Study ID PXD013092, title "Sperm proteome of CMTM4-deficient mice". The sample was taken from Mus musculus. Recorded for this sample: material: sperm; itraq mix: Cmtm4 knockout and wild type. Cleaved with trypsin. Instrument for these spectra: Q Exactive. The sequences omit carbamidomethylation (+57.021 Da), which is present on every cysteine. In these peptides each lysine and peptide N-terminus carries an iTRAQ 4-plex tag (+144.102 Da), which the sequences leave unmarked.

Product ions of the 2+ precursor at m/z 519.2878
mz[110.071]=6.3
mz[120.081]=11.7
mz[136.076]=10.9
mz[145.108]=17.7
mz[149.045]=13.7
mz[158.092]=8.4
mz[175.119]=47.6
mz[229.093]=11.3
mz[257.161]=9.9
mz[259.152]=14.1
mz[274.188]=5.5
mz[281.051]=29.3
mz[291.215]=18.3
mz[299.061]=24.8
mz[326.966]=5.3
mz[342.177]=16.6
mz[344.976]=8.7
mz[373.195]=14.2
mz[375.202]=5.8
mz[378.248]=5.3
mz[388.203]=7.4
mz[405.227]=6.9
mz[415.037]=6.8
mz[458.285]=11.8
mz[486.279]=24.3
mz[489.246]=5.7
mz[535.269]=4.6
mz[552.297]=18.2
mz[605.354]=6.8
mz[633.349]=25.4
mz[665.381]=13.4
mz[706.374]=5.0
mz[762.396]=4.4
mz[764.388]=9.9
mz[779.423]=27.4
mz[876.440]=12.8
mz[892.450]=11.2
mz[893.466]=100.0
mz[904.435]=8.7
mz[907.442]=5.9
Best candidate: NNLFMVR, high, 99%
Molecular formula: C43[13C]3H76N13[15N]O11S
Error: +0.1 ppm
Matched intensity: 49%
From protein: 26S proteasome non-ATPase regulatory subunit 2 (Psmd2, Q8VDM4)
Residues: 757-763
Taxon: Mus musculus
Order not fixed by the main ion series: none
Matched peaks:
mz[110.071]=6.3 = ?
mz[120.081]=11.7 = imm F
mz[136.076]=10.9 = ?
mz[145.108]=17.7 = cleaved tag
mz[149.045]=13.7 = ?
mz[158.092]=8.4 = y1-NH3
mz[175.119]=47.6 = y1
mz[229.093]=11.3 = ?
mz[257.161]=9.9 = y2-NH3
mz[259.152]=14.1 = b1
mz[274.188]=5.5 = y2
mz[281.051]=29.3 = ?
mz[291.215]=18.3 = ?
mz[299.061]=24.8 = ?
mz[326.966]=5.3 = ?
mz[342.177]=16.6 = ?
mz[344.976]=8.7 = ?
mz[373.195]=14.2 = b2
mz[375.202]=5.8 = int. NLF
mz[378.248]=5.3 = ?
mz[388.203]=7.4 = y3-NH3
mz[405.227]=6.9 = y3
mz[415.037]=6.8 = ?
mz[458.285]=11.8 = a3
mz[486.279]=24.3 = b3
mz[489.246]=5.7 = ?
mz[535.269]=4.6 = y4-NH3
mz[552.297]=18.2 = y4
mz[605.354]=6.8 = a4
mz[633.349]=25.4 = b4
mz[665.381]=13.4 = y5
mz[706.374]=5.0 = ?
mz[762.396]=4.4 = y6-NH3
mz[764.388]=9.9 = b5
mz[779.423]=27.4 = y6
mz[876.440]=12.8 = ?
mz[892.450]=11.2 = ?
mz[893.466]=100.0 = ?
mz[904.435]=8.7 = ?
mz[907.442]=5.9 = ?